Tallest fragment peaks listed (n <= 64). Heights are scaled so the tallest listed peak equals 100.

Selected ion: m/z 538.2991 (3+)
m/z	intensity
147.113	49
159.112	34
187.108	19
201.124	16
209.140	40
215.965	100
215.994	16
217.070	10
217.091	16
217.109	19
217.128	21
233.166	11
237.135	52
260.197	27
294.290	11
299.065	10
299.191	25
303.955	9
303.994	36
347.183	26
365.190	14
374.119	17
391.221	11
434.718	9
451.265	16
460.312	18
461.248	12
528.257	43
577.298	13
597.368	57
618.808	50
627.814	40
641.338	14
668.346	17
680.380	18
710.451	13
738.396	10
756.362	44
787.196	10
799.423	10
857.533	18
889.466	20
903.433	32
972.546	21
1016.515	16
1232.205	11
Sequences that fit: {"HVQYLDFLHTVIK": 0.99}
Modified residues: none; Calculated mass: 1611.8773 Da; Precursor error: -1.1 ppm; Share of listed intensity explained: 62%; Backbone bonds with an ion: 11 of 12; Protein match: Inositol 1,4,5-trisphosphate-gated calcium channel ITPR3 (ITPR3, Q8WN95); Protein positions: 1289-1301; Organism: Bos taurus; Precursor neutral mass: 1611.875 Da
Assignments:
y1: 147.11
y2: 260.20
y4: 460.31
y5: 597.37
y5²⁺: 299.19
y6: 710.45
y7: 857.53
y8: 972.55
b2: 237.14
b3: 365.19
b4: 528.26
b5: 641.34
b6: 756.36
b7: 903.43
b8: 1016.52
b9²⁺: 577.30
b10²⁺: 627.81
y11-NH3²⁺: 680.38
b3-H2O: 347.18
b10-H2O²⁺: 618.81
b11-H2O²⁺: 668.35
a2: 209.14
TV internal: 201.12
LHTV internal: 451.27

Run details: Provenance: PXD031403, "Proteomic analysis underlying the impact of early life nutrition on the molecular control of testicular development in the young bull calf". This sample is of Bos taurus origin. The sample: material: testes parenchyma. Protease: trypsin. Fragmentation by HCD; spectra measured on Q Exactive.